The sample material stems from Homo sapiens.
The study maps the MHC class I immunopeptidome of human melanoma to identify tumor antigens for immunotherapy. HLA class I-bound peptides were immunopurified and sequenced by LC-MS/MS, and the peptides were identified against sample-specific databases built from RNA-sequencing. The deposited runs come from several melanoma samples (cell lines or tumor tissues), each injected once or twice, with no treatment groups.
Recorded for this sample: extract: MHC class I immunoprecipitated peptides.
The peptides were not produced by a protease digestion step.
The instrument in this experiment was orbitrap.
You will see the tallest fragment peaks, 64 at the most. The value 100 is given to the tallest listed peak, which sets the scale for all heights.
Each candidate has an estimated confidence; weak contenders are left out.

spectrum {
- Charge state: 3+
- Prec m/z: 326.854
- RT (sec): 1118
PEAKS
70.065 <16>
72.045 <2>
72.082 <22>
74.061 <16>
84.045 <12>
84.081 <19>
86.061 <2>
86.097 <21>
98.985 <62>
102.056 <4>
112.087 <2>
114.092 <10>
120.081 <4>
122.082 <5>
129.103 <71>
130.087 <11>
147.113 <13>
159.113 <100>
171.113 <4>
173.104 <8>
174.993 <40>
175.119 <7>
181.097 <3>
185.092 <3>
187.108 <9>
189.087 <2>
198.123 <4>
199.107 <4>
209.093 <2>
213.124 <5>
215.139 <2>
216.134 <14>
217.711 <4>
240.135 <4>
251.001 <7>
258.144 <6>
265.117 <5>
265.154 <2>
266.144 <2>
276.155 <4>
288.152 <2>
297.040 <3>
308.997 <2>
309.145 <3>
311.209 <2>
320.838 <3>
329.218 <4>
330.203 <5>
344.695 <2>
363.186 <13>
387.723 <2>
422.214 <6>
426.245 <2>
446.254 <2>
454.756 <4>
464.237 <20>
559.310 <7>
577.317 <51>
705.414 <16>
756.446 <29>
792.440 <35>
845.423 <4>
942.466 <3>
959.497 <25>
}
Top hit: SVSKLTSEK, 99%
PTMs: none | Formula: C41H75N11O16 | Matched intensity: 62% | Bond coverage: 8 of 8 | Protein's organism: Homo sapiens | Observed mass: 977.540 Da | Order taken from the database: none
What each peak is: y1 +K (147.113) | y1++ (74.061) | y2 +E (276.155) | y3 +S (363.186) | y4 +T (464.237) | y5 +L (577.317) | y6 +K (705.414) | y7 +S (792.440) | y8++ +V (446.254) | b2 +SV (187.108) | y1-H2O (129.103) | y1-NH3 (130.087) | y2-H2O (258.144) | y5-H2O (559.310) | y6-NH3++ (344.695) | y7-H2O++ (387.723) | a2 (159.113) | internal TS (189.087) | internal SK-H2O (198.123) | internal LT (215.139) | internal SK (216.134) | internal SKL-H2O (311.209) | internal SKL (329.218) | immonium V (72.082) | immonium E-H2O (84.045) | immonium K-NH3 (84.081) | immonium L/I (86.097) | immonium E (102.056)